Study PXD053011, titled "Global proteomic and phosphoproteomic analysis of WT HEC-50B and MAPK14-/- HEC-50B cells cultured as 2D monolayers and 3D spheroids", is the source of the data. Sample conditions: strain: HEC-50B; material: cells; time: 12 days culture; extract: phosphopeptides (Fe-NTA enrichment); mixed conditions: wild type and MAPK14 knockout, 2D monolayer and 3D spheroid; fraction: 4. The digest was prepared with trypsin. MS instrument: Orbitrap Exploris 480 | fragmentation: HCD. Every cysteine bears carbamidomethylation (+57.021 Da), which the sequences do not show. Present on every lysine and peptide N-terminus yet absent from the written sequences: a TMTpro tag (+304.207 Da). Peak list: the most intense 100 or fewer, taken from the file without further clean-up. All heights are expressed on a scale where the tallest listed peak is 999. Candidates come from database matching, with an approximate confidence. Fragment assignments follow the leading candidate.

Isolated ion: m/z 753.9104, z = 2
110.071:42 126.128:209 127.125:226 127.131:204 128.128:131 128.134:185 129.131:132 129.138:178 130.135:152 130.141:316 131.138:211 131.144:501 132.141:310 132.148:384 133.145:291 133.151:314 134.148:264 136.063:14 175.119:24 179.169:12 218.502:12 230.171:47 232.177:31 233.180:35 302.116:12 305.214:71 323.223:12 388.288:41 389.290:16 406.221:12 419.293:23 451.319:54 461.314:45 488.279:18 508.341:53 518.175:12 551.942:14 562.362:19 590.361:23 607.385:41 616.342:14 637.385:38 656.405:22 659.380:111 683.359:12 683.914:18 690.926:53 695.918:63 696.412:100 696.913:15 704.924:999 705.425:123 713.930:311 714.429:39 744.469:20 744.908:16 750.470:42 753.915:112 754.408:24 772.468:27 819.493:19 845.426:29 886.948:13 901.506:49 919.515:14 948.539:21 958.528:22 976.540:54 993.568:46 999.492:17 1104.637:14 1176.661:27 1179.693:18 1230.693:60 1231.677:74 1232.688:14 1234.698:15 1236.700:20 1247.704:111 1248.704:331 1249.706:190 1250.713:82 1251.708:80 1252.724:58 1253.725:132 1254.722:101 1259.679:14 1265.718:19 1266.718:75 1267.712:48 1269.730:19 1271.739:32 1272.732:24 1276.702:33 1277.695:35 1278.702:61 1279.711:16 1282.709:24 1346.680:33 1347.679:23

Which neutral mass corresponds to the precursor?
Subtract 1.00728 from the m/z and multiply the result by 2: 1505.806 Da.

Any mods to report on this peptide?
Modified: yes (phosphorylation on S3).

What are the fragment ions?
126.13 reporter ion, 127.13 reporter ion, 127.13 reporter ion, 128.13 reporter ion, 128.13 reporter ion, 129.13 reporter ion, 129.14 reporter ion, 130.14 reporter ion, 130.14 reporter ion, 131.14 reporter ion, 131.14 reporter ion, 132.14 reporter ion, 132.15 reporter ion, 133.15 reporter ion, 133.15 reporter ion, 134.15 reporter ion, 305.21 cleaved tag, 451.32 y1, 461.31 b1, 508.34 y2, 562.36 a2, 590.36 b2, 637.39 y3, 659.38 b3-H3PO4, 704.92 precursor-H3PO4(2+), 705.43 precursor-H3PO4(2+) iso1, 744.91 precursor-H2O(2+), 750.47 y4, 753.92 precursor(2+), 772.47 b4-H3PO4, 819.49 y5-H3PO4, 901.51 b5-H3PO4, 948.54 y6-H3PO4, 958.53 b6-H3PO4, 999.49 b5

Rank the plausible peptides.
RES[+79.9663]IEGK (0.99)